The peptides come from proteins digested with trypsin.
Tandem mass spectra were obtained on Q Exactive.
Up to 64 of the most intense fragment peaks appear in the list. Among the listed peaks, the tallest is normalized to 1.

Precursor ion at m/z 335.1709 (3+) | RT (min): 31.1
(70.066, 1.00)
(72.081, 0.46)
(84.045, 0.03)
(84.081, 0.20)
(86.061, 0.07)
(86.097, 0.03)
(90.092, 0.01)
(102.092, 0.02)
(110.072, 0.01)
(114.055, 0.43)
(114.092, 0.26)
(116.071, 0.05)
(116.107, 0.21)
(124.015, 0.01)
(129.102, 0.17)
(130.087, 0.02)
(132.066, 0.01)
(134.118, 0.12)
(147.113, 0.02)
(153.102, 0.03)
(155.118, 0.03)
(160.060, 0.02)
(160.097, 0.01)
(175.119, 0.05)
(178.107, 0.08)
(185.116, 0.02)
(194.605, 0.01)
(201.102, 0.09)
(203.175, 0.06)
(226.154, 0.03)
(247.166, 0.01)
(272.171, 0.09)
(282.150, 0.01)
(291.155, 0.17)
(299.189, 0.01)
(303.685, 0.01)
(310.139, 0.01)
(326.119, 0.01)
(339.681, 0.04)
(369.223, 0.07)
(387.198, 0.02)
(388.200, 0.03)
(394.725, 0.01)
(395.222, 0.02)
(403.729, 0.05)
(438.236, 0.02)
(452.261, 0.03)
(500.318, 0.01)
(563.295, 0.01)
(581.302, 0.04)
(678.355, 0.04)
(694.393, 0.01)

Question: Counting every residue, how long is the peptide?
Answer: 8 residues long.

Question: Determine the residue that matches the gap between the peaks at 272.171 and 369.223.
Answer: The difference is 97.052, which corresponds to proline (P), residue mass 97.053.

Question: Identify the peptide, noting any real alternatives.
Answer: VKPET[Phospho]PPR
Estimated confidence: firm

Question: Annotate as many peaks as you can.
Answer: y1 (175.119), y2 (272.171), y3 (369.223), y3^2 (185.116), y4-H3PO4 (452.261), y5-H3PO4 (581.302), y5-H3PO4^2 (291.155), y6-H3PO4 (678.355), y6-H3PO4^2 (339.681), y7-H3PO4^2 (403.729), int KP (226.154), imm P (70.066), imm V (72.081), imm E-H2O (84.045), imm K-NH3 (84.081)

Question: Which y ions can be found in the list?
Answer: y1, y2 and y3.